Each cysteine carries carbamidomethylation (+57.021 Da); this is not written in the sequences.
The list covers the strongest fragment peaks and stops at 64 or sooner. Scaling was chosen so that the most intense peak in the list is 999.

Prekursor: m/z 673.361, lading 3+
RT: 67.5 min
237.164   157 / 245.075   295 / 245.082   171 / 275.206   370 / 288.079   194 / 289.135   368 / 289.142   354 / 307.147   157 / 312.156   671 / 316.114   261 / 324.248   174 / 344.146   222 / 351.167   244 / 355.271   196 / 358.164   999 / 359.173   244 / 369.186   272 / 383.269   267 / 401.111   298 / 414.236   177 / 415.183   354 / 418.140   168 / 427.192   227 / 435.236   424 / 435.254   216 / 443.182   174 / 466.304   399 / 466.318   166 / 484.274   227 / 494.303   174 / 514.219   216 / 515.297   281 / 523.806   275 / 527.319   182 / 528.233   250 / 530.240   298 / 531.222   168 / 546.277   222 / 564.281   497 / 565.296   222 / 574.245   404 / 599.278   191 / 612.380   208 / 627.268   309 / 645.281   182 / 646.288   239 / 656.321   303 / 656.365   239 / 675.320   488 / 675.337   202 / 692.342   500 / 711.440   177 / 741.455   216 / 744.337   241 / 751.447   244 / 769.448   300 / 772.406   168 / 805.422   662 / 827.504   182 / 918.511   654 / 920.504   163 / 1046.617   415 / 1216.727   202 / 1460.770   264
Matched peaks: y2 at 275.21 | y3 at 435.24 | y4 at 564.28 | y5 at 692.34 | y6 at 805.42 | y7 at 918.51 | y8 at 1046.62 | y8++ at 523.81 | y10 at 1216.73 | y12 at 1460.77 | b3 at 344.15 | y4-H2O at 546.28 | y5-NH3 at 675.32 | y8-NH3++ at 515.30 | internal EDA at 316.11 | internal KLL at 355.27 | internal IED at 358.16 | internal DAVK at 414.24 | internal EDAV at 415.18 | internal QEC at 418.14 | internal LLQE at 484.27 | internal LQEC at 531.22
Proposed sequence: DIN(deam)TIEDAVKLLQECKK
Certainty: 90%
Calculated monoisotopic mass: 2017.0402 Da | Backbone bonds with an ion: 10 of 16

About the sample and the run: The biological material was derived from Homo sapiens. Sample details: material: recombinant Sirt1; treatment: DSBU cross-linking; extract: AspN and trypsin digest. The protease here was trypsin.